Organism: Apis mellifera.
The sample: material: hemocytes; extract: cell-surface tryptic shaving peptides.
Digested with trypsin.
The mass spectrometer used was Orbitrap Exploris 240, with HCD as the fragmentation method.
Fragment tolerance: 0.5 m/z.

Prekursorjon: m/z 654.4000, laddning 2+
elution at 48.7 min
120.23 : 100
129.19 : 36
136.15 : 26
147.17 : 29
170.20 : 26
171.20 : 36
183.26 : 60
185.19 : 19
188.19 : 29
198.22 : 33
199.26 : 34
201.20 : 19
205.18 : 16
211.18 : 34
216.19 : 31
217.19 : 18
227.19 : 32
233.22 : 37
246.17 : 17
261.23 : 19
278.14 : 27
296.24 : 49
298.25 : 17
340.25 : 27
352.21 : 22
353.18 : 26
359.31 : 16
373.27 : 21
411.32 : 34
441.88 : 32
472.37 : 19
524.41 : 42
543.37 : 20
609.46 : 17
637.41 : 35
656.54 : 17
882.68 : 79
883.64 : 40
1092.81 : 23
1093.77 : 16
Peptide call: QSPLPEIALLVK
Chance of being right: 0.99
Mods: none | Molecular formula: C61H106N14O17 | Precursor mass error: -0.5 ppm | Cleavages seen: 8 of 11 | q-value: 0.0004 | Species: Apis mellifera | Observed mass: 1306.785 Da | Specificity: one end was not made by the enzyme
Fragment annotation: y8 882.68, b3-NH3 296.24, y8 iso1 883.64, y1-H2O 129.19, b2-NH3 199.26, b2-H2O 198.22, y8++ 441.88, b2 216.19, a2 188.19, y1 147.17, y10 1092.81, y5 543.37, y4 472.37, y2 246.17, y6 656.54, y10 iso1 1093.77, y3 359.31